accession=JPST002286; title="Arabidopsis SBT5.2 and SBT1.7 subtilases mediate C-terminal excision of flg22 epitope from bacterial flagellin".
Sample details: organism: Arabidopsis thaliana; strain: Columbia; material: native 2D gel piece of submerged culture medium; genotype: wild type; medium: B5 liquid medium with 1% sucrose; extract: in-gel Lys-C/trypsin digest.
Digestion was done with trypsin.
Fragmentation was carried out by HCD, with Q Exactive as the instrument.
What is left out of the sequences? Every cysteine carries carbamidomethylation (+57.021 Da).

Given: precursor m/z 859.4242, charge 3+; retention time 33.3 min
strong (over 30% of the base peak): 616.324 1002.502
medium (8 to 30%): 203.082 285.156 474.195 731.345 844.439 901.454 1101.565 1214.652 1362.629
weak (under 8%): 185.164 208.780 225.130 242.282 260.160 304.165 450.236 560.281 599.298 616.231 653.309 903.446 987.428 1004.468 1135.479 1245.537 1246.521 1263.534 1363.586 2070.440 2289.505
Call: AVNFGANSENMQVLVTGLDPNVMR
Confidence in the match: probable, 90%
Chemical formula: C109H178N32O36S2
Calculated monoisotopic mass: 2575.2523 Da
Bond coverage: 11 of 23
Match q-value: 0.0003
Protein match: Alpha-L-arabinofuranosidase 1 (ASD1, Q9SG80)
Position in protein: 578-601
Order not fixed by the main ion series: A1-N3, F4-A6, N7-M11, P20-R24
Explained peaks:
285.156 → b3+
560.281 → b6+
599.298 → y5-NH3+
616.324 → y5+
731.345 → y6+
844.439 → y7+
901.454 → y8+
987.428 → b10-NH3+
1002.502 → y9+
1101.565 → y10+
1135.479 → b11+
1214.652 → y11+
1245.537 → b12-H2O+
1246.521 → b12-NH3+
1263.534 → b12+
1362.629 → b13+